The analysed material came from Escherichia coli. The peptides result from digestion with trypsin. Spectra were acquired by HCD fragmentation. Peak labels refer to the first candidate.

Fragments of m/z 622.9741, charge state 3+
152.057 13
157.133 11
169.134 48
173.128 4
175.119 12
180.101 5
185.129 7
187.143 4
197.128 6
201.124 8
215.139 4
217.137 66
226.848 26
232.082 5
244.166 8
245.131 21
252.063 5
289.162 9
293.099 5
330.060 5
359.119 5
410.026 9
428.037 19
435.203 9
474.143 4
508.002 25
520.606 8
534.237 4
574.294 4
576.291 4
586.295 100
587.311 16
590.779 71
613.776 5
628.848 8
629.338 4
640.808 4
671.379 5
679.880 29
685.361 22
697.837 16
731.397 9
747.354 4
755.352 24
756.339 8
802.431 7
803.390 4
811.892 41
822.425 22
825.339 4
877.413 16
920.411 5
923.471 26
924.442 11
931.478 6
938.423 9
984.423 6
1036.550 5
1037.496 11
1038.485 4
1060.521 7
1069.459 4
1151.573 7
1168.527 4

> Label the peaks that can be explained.
175.119 [y1 +R] | 289.162 [y2 +N] | 586.295 [y5 +PAE] | 685.361 [y6 +V] | 822.425 [y7 +H] | 923.471 [y8 +T] | 1036.550 [y9 +I] | 1151.573 [y10 +D] | 576.291 [y10^2+] | 640.808 [y11^2+ +E] | 697.837 [y12^2+ +N] | 755.352 [y13^2+ +D] | 811.892 [y14^2+ +L] | 877.413 [y15^2+ +M] | 245.131 [b2 +IM] | 803.390 [y14-NH3^2+] | 217.137 [a2] | 169.134 [internal-VP-CO] | 187.143 [internal-IT-CO] | 197.128 [internal-VP] | 215.139 [internal-IT] | 359.119 [internal-DNE] | 474.143 [internal-DNED]

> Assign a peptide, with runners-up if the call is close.
1) IMLDNEDITHVPAENR | 0.99

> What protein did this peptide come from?
Spermidine/putrescine import ATP-binding protein PotA (potA, P69876), residues 74 to 89.

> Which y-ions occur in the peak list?
y1, y2, y5, y6, y7, y8, y9, y10, y11, y12, y13, y14 and y15.